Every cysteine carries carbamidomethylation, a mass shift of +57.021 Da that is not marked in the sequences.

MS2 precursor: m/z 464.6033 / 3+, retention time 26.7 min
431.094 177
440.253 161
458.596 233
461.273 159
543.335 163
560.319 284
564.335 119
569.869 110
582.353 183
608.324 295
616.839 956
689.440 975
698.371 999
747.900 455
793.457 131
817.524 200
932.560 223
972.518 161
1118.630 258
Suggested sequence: EVIEKYKIDVR, highly likely
Precursor error: +4.3 ppm; Cleavages seen: 4 of 10; Observed mass: 1390.788 Da
Fragment annotation:
- b9, 1118.630
- prec-18^3, 458.596
- y9^2, 582.353
- y7^2, 461.273
- y6, 793.457

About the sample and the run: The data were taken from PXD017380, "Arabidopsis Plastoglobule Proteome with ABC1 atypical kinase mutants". Organism: Arabidopsis thaliana. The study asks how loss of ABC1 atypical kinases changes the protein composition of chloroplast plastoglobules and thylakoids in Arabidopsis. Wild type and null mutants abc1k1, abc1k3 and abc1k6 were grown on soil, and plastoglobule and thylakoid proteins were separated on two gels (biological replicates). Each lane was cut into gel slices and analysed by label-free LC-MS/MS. Peptides were produced with trypsin as the protease. For these measurements the instrument was Q Exactive.